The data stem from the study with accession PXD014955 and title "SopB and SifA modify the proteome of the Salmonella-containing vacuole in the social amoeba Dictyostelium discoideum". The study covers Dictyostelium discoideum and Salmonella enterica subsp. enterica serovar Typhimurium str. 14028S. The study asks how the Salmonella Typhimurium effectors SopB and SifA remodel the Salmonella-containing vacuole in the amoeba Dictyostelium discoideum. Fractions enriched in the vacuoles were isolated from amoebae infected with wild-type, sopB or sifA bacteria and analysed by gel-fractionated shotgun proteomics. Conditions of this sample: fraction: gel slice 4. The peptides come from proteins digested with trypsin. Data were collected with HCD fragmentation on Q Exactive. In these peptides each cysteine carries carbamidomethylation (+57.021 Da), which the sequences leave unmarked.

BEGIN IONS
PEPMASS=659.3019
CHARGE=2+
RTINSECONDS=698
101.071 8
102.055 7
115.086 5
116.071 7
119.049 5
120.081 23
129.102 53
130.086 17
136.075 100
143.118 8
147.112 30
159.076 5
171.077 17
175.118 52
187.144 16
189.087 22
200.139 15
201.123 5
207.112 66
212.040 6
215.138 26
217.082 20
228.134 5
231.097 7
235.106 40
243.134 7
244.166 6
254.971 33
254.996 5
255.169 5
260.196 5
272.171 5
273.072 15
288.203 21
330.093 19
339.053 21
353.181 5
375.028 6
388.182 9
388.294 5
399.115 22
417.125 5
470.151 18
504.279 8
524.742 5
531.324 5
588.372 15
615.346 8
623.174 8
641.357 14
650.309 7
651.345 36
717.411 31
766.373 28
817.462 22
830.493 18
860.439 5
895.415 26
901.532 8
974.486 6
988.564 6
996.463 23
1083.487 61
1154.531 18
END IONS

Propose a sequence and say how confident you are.
YASTEDFSEIR 99%

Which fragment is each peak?
imm. Y 136.075, a(2) 207.112, y(9) 1083.487, y(1) 175.118, b(2) 235.106, y(5) 651.345, y(6) 766.373, internal-EI-CO 215.138, y(7) 895.415, y(8) 996.463, imm. F 120.081, internal-ST 189.087, y(2) 288.203, internal-SE 217.082, y(10) 1154.531, internal-ST-H2O 171.077, y(4) 504.279, imm. E 102.055, internal-TE 231.097, internal-EI 243.134, internal-AS 159.076

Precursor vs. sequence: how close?
That is an error of +0.6 ppm, since the calculated m/z is 659.3015.

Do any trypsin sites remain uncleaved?
Count: 0.

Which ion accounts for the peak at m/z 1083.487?
The peak at m/z 1083.487 is the ion y(9), which here means the last 9 residues (STEDFSEIR), charge 1+.

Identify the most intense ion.
At m/z 136.075 the ion is imm. Y, which denotes the immonium ion of tyrosine.